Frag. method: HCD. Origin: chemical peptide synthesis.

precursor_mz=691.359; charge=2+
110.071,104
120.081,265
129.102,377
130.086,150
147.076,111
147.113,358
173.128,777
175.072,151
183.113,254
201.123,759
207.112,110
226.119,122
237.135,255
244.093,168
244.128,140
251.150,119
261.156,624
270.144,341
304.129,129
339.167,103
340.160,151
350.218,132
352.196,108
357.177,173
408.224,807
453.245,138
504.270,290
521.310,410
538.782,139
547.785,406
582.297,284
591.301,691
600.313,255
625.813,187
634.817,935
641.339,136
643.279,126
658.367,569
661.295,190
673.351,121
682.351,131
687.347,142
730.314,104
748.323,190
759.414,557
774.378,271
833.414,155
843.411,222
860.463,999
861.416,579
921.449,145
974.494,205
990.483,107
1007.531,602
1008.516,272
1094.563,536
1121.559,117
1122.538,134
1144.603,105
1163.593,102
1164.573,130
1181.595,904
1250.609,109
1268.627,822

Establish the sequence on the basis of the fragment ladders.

The 2+ precursor at m/z 691.359 corresponds to a neutral mass of 1380.703 Da.

Starting from water plus a proton (19.018), the y series reads from the C-terminus:
y1 147.113: +128.095 = K
y2 261.156: +114.043 = N
y3 408.224: +147.068 = F
y4 521.310: +113.086 = L/I
y5 658.367: +137.057 = H
y6 759.414: +101.047 = T
y7 860.463: +101.049 = T
y8 1007.531: +147.068 = F
y9 1094.563: +87.032 = S
y10 1181.595: +87.032 = S
y11 1268.627: +87.032 = S
From: last y ion; to: whole peptide (MH+); difference: 113.08 = L/I

The b ions, taken from the N-terminus, build up from a proton (1.007):
b2 201.123: +200.116 = perhaps L/I + S, or T + V (order unknown)
b 861.416: +660.293 = an unresolved gap
b 974.494: +113.078 = L/I
b 1121.559: +147.065 = F
Last b ion to whole peptide (MH+, less water): 242.14 = perhaps E + L/I, or K + N (order unknown)

So the match is ISSSFTTHIFNK, and its mass works out to 1380.704 Da. The masses do not tell L from I, so that choice is not read from the ladders.

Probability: 0.99
Fragment annotation: 860.46 -> y7 | 634.82 -> y11(2+) | 1181.60 -> y10 | 1268.63 -> y11 | 408.22 -> y3 | 173.13 -> a2 | 201.12 -> b2 | 591.30 -> y10(2+) | 261.16 -> y2 | 1007.53 -> y8 | 861.42 -> b8 | 658.37 -> y5 | 759.41 -> y6 | 1094.56 -> y9 | 521.31 -> y4 | 547.79 -> y9(2+) | 129.10 -> y1-H2O | 147.11 -> y1 | 270.14 -> b3-H2O | 504.27 -> y8(2+) | 582.30 -> y10-H2O(2+) | 120.08 -> immonium F | 183.11 -> b2-H2O | 974.49 -> b9 | 625.81 -> y11-H2O(2+) | 357.18 -> b4-H2O | 833.41 -> a8 | 340.16 -> int(TTH) | 175.07 -> int(SS) | 130.09 -> y1-NH3 | 244.13 -> y2-NH3 | 538.78 -> y9-H2O(2+) | 453.25 -> int(TTHI) | 641.34 -> y5-NH3 | 682.35 -> parent-H2O(2+) | 1164.57 -> y10-NH3 | 251.15 -> int(HI) | 1121.56 -> b10 | 147.08 -> int(SS-CO) | 1250.61 -> y11-H2O | 352.20 -> int(THI) | 110.07 -> immonium H | 1163.59 -> y10-H2O